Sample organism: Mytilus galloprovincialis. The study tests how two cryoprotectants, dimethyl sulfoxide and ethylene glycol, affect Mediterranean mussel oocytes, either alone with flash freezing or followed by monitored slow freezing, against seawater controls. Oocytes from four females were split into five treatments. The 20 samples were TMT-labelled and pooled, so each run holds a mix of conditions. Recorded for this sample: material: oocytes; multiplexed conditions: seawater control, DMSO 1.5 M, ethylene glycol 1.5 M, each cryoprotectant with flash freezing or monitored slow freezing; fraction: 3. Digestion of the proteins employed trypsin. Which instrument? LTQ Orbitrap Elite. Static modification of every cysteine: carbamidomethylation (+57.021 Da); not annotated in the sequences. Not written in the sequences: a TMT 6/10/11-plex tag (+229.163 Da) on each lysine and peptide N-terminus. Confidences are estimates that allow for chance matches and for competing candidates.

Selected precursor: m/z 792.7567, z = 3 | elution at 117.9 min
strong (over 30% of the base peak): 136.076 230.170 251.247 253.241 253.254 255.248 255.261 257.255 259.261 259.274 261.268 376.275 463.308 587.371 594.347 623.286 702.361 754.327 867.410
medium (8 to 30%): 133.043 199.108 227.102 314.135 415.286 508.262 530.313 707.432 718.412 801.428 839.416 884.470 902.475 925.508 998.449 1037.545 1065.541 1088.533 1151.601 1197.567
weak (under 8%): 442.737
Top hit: TLTSPEDDPVGGSLTETAK (tentative)
Fragment matches: 230.170 [intact tag]; 376.275 [y1]; 1088.533 [b8]